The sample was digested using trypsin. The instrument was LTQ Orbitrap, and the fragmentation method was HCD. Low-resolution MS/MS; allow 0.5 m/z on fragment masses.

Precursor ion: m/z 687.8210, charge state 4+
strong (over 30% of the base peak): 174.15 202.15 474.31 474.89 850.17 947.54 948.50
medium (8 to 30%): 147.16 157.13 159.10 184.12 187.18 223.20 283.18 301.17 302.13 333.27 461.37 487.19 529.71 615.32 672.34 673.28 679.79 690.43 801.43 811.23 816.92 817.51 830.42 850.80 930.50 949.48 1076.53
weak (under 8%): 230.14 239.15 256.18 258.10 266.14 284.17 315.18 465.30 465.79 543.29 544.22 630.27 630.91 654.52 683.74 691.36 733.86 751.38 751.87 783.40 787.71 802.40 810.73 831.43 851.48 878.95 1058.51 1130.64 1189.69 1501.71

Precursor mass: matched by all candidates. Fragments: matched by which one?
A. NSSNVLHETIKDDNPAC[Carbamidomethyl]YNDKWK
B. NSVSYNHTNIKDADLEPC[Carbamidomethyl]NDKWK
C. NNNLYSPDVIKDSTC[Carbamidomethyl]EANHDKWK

Chosen: B (NSVSYNHTNIKDADLEPC[Carbamidomethyl]NDKWK).

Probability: 99%
Assigned peaks: y1 = 147.16, y2 = 333.27, y3 = 461.37, y5 = 690.43, y7 = 947.54, y7(2+) = 474.31, y8 = 1076.53, y9 = 1189.69, y20(3+) = 816.92, y21(3+) = 850.17, y22(3+) = 878.95, b2 = 202.15, b3 = 301.17, b10 = 1130.64, y2-H2O = 315.18, y5-H2O = 672.34, y7-NH3 = 930.50, y8-H2O = 1058.51, b2-H2O = 184.12, b3-H2O = 283.18, a2 = 174.15, Imm-W = 159.10, y5+i = 691.36, y7+i = 948.50